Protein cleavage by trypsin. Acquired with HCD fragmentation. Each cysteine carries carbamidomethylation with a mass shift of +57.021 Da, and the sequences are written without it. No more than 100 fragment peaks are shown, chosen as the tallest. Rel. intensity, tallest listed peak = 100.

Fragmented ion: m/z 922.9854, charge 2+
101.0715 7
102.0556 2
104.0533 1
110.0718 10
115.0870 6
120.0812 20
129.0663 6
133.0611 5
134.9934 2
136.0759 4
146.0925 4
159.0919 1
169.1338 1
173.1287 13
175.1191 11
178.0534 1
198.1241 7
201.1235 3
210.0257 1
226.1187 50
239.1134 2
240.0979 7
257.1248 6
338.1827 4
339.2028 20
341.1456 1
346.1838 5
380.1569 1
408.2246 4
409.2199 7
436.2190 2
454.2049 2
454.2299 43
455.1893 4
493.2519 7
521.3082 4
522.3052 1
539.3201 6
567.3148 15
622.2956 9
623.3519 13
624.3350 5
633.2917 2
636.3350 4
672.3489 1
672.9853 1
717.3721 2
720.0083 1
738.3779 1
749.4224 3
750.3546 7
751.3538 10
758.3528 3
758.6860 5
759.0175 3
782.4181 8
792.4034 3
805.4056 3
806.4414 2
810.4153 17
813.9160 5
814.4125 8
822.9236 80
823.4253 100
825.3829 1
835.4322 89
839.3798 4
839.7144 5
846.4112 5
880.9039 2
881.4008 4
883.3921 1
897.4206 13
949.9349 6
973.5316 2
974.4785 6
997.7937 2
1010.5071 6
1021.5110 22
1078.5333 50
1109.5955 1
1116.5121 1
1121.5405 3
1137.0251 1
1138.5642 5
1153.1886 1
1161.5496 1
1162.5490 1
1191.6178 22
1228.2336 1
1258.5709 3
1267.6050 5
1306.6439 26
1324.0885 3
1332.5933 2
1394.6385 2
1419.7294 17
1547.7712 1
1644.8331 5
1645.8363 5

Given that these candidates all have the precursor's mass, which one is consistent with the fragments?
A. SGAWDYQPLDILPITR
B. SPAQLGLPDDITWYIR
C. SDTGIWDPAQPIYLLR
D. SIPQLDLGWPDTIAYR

D (SIPQLDLGWPDTIAYR). b and y ions matched in the spectrum: 1 for A, 1 for B, 1 for C and 16 for D.

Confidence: very high
Explained peaks:
imm. Q: 101.0715
imm. Y: 136.0759
imm. W: 159.0919
a(2): 173.1287
y(1): 175.1191
int PQ-CO: 198.1241
b(2): 201.1235
int PQ: 226.1187
y(2): 338.1827
int IPQ: 339.2028
b(4)-H2O: 408.2246
y(3): 409.2199
int PQLD: 454.2299
b(5)-H2O: 521.3082
y(4): 522.3052
b(5): 539.3201
int PQLDL: 567.3148
y(5): 623.3519
int PQLDLG: 624.3350
b(6)-H2O: 636.3350
y(6): 738.3779
b(7)-H2O: 749.4224
b(8)-H2O: 806.4414
y(14)-H2O^2+: 813.9160
y(14)-NH3^2+: 814.4125
y(14)^2+: 822.9236
y(14)^2+ isotope: 823.4253
y(7): 835.4322
y(8): 1021.5110
y(9): 1078.5333
y(10): 1191.6178
y(11): 1306.6439
y(12): 1419.7294
y(14): 1644.8331
y(14) isotope: 1645.8363